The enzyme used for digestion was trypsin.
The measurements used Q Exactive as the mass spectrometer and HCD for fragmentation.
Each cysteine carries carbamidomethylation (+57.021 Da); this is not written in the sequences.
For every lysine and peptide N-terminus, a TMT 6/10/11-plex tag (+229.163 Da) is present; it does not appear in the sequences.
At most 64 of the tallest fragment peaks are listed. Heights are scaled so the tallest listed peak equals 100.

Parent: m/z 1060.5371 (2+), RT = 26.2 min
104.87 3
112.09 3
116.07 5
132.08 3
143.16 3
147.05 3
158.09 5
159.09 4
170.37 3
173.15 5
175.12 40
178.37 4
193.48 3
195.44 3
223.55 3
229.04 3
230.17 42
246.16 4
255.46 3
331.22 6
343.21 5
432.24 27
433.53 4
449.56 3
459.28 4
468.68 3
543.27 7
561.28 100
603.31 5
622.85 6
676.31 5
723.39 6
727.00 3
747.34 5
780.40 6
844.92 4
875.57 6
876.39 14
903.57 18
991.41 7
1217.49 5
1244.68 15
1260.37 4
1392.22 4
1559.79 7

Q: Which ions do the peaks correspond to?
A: imm. R-17 (112.09), y1-17 (158.09), imm. W (159.09), y1 (175.12), whole tag (230.17), y2 (246.16), b1 (331.22), y3 (432.24), b2 (459.28), y4-18 (543.27), y4 (561.28), b7^2 (622.85), y5 (676.31), y6 (747.34), b10^2 (780.40), b11^2 (844.92), a4 (875.57), y7 (876.39), b4 (903.57), y8 (991.41), y10 (1217.49), b7 (1244.68), b10 (1559.79)

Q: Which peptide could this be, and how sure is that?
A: TQSKPEDEADEWAR
Certainty: 99%

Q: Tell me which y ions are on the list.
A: y1, y2, y3, y4, y5, y6, y7, y8 and y10.

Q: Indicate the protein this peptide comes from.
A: LIM domain-binding protein 3 (Ldb3, Q9JKS4), residues 249 to 262.

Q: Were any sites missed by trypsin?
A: No.

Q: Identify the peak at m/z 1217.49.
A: The m/z 1217.49 peak is y10, meaning the last 10 residues (PEDEADEWAR), charge 1+.